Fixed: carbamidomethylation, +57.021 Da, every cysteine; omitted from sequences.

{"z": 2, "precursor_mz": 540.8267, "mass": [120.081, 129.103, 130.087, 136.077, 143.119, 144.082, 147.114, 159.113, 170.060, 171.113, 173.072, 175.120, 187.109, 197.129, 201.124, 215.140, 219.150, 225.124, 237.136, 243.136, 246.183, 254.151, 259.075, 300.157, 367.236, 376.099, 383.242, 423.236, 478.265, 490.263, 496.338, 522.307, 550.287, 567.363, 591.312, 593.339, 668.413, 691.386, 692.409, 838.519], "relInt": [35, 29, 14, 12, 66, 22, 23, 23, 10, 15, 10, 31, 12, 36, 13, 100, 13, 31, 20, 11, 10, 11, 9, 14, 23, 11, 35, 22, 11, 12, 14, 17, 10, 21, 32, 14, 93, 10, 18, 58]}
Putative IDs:
1) ELGITAIHVK (very high, 99%)
Elemental formula: C49H85N13O14 | Precursor mass error: +4.6 ppm | Matched intensity: 58% | Cleavages seen: 7 of 9
Explained peaks:
147.114: y1
246.183: y2
383.242: y3
567.363: y5
668.413: y6
838.519: y8
243.136: b2
300.157: b3
129.103: y1-H2O
130.087: y1-NH3
225.124: b2-H2O
215.140: a2
143.119: internal LG-CO
171.113: internal LG
237.136: internal HV
423.236: internal TAIH

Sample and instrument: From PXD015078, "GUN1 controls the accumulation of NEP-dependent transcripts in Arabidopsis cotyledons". The sample comes from Arabidopsis thaliana. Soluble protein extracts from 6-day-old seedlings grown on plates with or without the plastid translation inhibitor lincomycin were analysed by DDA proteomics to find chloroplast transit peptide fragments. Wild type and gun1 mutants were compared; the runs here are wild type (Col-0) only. Conditions of this sample: strain: Col-0; genotype: wild type; material: seedlings (cotyledons); treatment: none (no lincomycin); time: 6 days after sowing; extract: soluble protein fraction. The digesting enzyme was trypsin. The instrument in this experiment was Q Exactive.